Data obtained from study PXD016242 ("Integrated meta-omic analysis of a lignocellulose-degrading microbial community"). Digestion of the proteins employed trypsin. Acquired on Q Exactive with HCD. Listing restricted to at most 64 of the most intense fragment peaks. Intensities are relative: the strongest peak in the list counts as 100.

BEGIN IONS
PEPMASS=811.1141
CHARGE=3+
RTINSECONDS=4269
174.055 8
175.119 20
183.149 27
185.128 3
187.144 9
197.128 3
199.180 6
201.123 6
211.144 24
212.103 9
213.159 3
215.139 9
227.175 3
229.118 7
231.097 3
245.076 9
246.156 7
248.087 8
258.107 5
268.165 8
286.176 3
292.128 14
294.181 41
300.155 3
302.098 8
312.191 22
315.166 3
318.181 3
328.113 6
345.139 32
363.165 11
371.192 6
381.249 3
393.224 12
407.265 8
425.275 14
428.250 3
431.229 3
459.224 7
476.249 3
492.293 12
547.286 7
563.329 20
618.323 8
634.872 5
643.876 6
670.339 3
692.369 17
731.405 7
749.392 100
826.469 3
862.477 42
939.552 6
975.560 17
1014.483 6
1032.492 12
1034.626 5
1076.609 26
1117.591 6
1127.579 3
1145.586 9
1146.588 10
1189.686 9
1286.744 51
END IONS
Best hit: W[+3.9949]TAIAALDEGIPLTLIGEAVFAR
Assignment confidence: very likely
Could also be: -
Formula: C112H179N27O33
Error: +1.9 ppm
Backbone bonds with an ion: 19 of 22
Protein: 6-phosphogluconate dehydrogenase, decarboxylating (gnd, L7VV64)
Location: 266-288
Observed mass: 2430.320 Da
Peak labels: 175.119: y1 | 183.149: IP-CO internal | 185.128: AI internal | 187.144: LT-CO internal | 197.128: LT-H2O internal | 199.180: LI-CO internal | 201.123: LD-CO internal | 211.144: IP internal | 215.139: LT internal | 227.175: LI internal | 229.118: LD internal | 245.076: DE internal | 246.156: y2 | 258.107: GEA internal | 268.165: GIP internal | 286.176: TAI internal | 292.128: b2 | 294.181: PLT-H2O internal | 300.155: ALD internal | 302.098: DEG internal | 312.191: PLT internal | 318.181: AVF internal | 363.165: b3 | 371.192: AALD internal | 381.249: GIPL internal | 393.224: y3 | 425.275: IPLT internal | 476.249: b4 | 492.293: y4 | 547.286: b5 | 563.329: y5 | 618.323: b6 | 634.872: y12-H2O^2 | 643.876: y12^2 | 692.369: y6 | 731.405: b7 | 749.392: y7 | 862.477: y8 | 975.560: y9 | 1014.483: b10-H2O | 1032.492: b10 | 1076.609: y10 | 1117.591: a11 | 1127.579: b11-H2O | 1145.586: b11 | 1146.588: b11 isotope | 1189.686: y11 | 1286.744: y12